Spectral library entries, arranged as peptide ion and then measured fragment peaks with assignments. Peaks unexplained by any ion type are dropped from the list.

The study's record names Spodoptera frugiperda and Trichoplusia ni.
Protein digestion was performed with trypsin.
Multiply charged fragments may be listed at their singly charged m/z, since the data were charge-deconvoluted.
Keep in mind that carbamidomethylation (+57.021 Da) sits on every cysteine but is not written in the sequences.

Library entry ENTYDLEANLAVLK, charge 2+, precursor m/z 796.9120
[1085.622,100](y10) [857.511,68](y8)
[970.594,59](y9) [728.469,52](y7)
[1248.686,47](y11) [327.130,45](b3-H2O)
[226.082,31](b2-H2O) [244.093,29](b2)
[430.303,25](y4) [260.197,24](y2)
[359.265,22](y3) [136.076,21](immonium Y)
[345.141,21](b3) [1349.731,20](y12)
[237.124,18](int. TY-CO) [380.146,18](int. TYD)
[657.431,17](y6) [605.218,17](b5-H2O)
[147.113,13](y1) [543.386,12](y5)
[216.098,10](a2) [299.172,9](int. ANL)
[490.195,8](b4-H2O) [718.304,8](b6-H2O)
[370.209,8](int. ANLA) [362.134,6](int. TYD-H2O)
[279.097,6](int. YD) [129.102,6](y1-H2O)
[265.117,5](int. TY) [428.218,5](int. LEAN)
[398.241,5](int. NLAV) [130.086,5](y1-NH3)
[839.501,4](y8-H2O) [1068.601,4](y10-NH3)
[315.129,4](int. EAN) [358.161,4](int. DLE)
Confidence: confident, 99%